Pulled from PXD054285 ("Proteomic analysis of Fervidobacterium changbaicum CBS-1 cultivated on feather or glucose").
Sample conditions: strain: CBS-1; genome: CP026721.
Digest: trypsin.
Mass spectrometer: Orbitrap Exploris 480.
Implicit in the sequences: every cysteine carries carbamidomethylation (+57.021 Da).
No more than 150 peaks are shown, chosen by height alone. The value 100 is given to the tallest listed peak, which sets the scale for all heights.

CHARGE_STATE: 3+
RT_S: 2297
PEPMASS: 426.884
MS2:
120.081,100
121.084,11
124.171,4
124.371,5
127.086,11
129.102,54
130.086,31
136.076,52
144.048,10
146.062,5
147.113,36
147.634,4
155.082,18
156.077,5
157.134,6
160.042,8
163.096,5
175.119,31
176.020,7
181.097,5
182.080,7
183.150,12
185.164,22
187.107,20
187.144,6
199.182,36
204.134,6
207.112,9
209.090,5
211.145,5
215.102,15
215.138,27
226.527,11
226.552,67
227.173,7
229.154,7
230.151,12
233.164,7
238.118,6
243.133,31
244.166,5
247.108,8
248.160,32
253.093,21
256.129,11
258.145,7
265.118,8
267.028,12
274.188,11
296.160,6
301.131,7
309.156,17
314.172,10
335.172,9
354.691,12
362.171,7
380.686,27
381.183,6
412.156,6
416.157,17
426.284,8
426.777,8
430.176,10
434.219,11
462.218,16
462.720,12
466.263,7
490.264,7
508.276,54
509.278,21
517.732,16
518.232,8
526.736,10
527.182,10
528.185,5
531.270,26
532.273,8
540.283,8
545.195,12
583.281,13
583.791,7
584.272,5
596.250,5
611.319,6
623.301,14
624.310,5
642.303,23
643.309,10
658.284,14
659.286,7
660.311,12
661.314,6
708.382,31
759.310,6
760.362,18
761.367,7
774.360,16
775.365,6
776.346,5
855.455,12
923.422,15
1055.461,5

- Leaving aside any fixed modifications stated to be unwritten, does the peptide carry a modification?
  No, nothing to report.

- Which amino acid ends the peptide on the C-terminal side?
  K, lysine.

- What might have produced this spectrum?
  ILEYHDPYTK
Match confidence: high, 99%
Close rivals: -

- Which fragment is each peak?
  - 129.102: y1-H2O
- 130.086: y1-NH3
- 136.076: Imm-Y
- 147.113: y1
- 199.182: a2
- 227.173: b2
- 230.151: y2-H2O
- 248.160: y2
- 362.171: PYT internal
- 380.686: y6 2+
- 416.157: YHD internal
- 462.218: y7 2+
- 462.720: y7 2+ M+1
- 490.264: y4-H2O
- 508.276: y4
- 509.278: y4 M+1
- 517.732: y8-H2O 2+
- 518.232: y8-H2O 2+ M+1
- 526.736: y8 2+
- 545.195: EYHD internal
- 583.281: y9 2+
- 623.301: y5
- 624.310: y5 M+1
- 760.362: y6
- 761.367: y6 M+1
- 923.422: y7

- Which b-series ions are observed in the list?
  b2.

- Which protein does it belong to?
  HD-GYP domain-containing protein (CBS1_05525, A0ABX5QUQ5), residues 8 to 17.